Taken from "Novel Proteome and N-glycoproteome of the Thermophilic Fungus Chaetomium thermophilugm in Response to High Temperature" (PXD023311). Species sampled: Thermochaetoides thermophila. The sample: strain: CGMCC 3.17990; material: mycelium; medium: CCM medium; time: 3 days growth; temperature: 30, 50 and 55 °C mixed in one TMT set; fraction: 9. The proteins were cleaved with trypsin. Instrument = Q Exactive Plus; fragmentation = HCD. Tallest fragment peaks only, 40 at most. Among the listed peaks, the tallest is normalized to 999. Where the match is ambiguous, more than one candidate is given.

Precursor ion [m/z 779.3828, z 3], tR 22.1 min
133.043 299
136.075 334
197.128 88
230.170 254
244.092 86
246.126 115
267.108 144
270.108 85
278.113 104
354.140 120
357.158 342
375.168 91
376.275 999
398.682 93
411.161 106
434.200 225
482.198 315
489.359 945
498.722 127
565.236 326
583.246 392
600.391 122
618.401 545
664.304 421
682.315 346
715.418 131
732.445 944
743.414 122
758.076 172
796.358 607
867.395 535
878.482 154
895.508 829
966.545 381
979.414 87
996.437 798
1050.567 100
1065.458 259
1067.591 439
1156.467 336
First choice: [Acetyl]-SHSGATVNAEC[Carbamidomethyl]ITAYNELK[TMT6plex]
Estimated confidence: 99%
Mods: acetylation on the N-terminus, carbamidomethylation on C11 and a TMT 6/10/11-plex tag on K19; Molecular formula: C96[13C]4H159N26[15N]O35S; Precursor error: -2.2 ppm; Explained intensity: 93%; From protein: Cofilin (CTHT_0006070, G0RYB2); Organism: Chaetomium thermophilum
Fragment ions:
133.043,imm(C(cam))
136.075,imm(Y)
230.170,intact tag
244.092,internal NE
267.108,b2
278.113,internal YN
354.140,b3
357.158,internal C[Carbamidomethyl]IT-H2O
375.168,internal C[Carbamidomethyl]IT
376.275,y1
398.682,b8++
411.161,b4
434.200,b9++
482.198,b5
489.359,y2
498.722,b10++
565.236,b6-H2O
583.246,b6
600.391,y3-H2O
618.401,y3
664.304,b7-H2O
682.315,b7
715.418,y4-NH3
732.445,y4
796.358,b8
867.395,b9
878.482,y5-NH3
895.508,y5
966.545,y6
979.414,b10-NH3
996.437,b10
1050.567,y7-NH3
1067.591,y7
1156.467,b11